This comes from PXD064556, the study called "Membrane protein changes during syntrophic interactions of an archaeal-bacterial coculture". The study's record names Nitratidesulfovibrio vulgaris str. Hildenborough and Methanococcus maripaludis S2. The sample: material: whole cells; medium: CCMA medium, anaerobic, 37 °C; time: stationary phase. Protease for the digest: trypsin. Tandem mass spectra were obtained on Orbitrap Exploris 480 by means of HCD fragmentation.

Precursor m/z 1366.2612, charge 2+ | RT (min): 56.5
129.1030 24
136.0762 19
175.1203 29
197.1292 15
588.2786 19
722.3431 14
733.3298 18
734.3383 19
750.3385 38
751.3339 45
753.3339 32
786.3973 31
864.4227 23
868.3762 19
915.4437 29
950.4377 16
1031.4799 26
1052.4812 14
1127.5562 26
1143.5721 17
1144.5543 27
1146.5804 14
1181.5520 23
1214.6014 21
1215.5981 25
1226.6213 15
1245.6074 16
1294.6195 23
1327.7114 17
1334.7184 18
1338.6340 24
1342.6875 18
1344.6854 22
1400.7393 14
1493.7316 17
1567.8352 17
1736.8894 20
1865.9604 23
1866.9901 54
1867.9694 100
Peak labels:
| m/z | ion |
|---|---|
| 175.1203 | y1 +R |
| 1127.5562 | y10 |
| 1226.6213 | y11 +V |
| 136.0762 | imm(Y) |
Ranked matches:
#1 LIAMDPVLAAAVLNLVNSPYYGLASR [60%]
Measured neutral mass: 2730.508 Da